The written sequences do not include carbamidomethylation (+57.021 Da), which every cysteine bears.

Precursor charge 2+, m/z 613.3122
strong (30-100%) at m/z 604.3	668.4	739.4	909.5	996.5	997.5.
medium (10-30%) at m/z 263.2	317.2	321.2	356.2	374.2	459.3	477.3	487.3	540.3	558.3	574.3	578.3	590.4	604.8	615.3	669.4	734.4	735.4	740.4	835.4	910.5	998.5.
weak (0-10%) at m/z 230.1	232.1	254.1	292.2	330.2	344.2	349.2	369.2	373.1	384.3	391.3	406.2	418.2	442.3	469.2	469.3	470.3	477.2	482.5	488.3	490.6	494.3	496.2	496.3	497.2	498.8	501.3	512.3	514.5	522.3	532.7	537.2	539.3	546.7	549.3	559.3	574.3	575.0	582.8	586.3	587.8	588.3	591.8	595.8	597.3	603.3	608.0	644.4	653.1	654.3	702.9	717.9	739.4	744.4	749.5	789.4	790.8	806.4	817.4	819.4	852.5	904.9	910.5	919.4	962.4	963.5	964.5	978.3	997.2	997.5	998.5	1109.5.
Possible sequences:
* TQSGIAGGYKPF 0.99
Modified residues: none
Calculated monoisotopic mass: 1224.6139 Da
Intensity explained: 50%
Backbone bonds with an ion: 8 of 11
Protein match: Sorcin (SRI, P30626)
Organism: Homo sapiens
Measured neutral mass: 1224.610 Da
Ion assignments: 263.2 is y(2) | 391.3 is y(3) | 668.4 is y(6) | 739.4 is y(7) | 852.5 is y(8) | 909.5 is y(9) | 996.5 is y(10) | 230.1 is b(2) | 317.2 is b(3) | 374.2 is b(4) | 487.3 is b(5) | 558.3 is b(6) | 615.3 is b(7) | 835.4 is b(9) | 963.5 is b(10) | 356.2 is b(4)-H2O | 469.3 is b(5)-H2O | 540.3 is b(6)-H2O | 597.3 is b(7)-H2O | 654.3 is b(8)-H2O | 817.4 is b(9)-H2O | 459.3 is a(5) | 644.4 is a(8) | 604.3 is parent-H2O++ | 488.3 is b(5) M+1 | 669.4 is y(6) M+1 | 910.5 is y(9) M+1

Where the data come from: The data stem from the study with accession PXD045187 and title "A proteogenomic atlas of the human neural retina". organism=Homo sapiens. Sample conditions: material: neural retina; clinical group: healthy (no visual impairment). Proteolysis: chymotrypsin. Instrument of acquisition: timsTOF Pro 2. MS2 resolution: low (0.5 m/z tolerance).